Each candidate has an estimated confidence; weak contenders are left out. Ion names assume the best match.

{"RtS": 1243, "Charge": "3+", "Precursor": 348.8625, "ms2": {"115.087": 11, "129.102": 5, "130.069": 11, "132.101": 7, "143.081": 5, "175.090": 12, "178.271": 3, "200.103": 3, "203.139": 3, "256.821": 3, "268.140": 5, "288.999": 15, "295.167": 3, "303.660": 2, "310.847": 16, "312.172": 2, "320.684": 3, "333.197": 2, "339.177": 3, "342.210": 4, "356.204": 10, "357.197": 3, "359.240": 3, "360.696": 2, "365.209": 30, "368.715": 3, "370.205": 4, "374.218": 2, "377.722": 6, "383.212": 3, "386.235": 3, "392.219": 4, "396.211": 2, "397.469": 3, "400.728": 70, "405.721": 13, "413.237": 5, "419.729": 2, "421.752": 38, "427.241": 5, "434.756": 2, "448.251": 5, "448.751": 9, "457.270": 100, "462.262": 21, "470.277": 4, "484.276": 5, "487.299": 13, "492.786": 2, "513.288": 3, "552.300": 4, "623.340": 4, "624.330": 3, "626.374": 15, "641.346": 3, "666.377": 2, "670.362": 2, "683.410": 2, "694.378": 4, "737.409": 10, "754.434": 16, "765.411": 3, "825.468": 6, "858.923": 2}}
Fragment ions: 457.270 is y_8++, 421.752 is y_7++, 754.434 is y_6-NH3, 626.374 is y_5-NH3, 487.299 is y_4, 175.090 is a_2, 115.087 is internal AA-CO, 356.204 is internal AQR, 132.101 is y_1, 825.468 is y_7-NH3, 377.722 is y_6-NH3++, 427.241 is internal AAQR, 413.237 is y_7-NH3++, 143.081 is internal AA, 342.210 is y_3-NH3, 470.277 is y_4-NH3, 386.235 is y_6++, 203.139 is y_2, 359.240 is y_3, 200.103 is internal AQ
Candidates: {"MAAQRQRAL": "high"}
Modified residues: none | Chemical formula: C42H77N17O12S | Matched intensity: 47% | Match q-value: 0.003 | Taxon: Homo sapiens

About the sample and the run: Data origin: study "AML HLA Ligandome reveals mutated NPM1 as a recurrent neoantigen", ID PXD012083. organism=Homo sapiens. Recorded for this sample: clinical group: acute myeloid leukemia; extract: HLA-bound peptides (immunoprecipitation). No protease digestion was performed before the peptides were measured. Precursors were fragmented using HCD.